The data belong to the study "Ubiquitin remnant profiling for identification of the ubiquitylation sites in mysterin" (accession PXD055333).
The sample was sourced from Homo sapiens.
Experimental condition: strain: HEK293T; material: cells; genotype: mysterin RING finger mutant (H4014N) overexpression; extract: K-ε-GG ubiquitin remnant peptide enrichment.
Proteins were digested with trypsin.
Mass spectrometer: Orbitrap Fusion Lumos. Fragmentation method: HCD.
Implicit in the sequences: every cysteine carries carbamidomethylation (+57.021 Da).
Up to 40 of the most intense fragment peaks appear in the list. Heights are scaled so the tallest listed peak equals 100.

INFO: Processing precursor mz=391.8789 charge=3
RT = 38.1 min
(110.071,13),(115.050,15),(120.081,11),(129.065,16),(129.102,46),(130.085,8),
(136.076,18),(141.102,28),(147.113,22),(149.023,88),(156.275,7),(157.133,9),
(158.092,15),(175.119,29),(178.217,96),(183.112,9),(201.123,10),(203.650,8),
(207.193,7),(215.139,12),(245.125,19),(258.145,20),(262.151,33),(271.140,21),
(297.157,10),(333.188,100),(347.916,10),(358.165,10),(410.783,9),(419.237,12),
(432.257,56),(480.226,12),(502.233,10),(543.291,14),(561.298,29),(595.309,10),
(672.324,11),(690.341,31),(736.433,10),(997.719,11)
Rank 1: GALK[GG]EEVASR (prob. 0.99)
Chemical formula: C48H84N16O18; Mass error: -0.1 ppm; Matched intensity: 40%; Bond coverage: 7 of 9; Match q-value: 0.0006; From protein: Cingulin (CGN, Q9P2M7); Measured neutral mass: 1172.615 Da
Annotation: 175.119 = y1; 262.151 = y2; 333.188 = y3; 432.257 = y4; 561.298 = y5; 690.341 = y6; 129.065 = b2; 158.092 = y1-NH3; 245.125 = y2-NH3; 543.291 = y5-H2O; 258.145 = internal VAS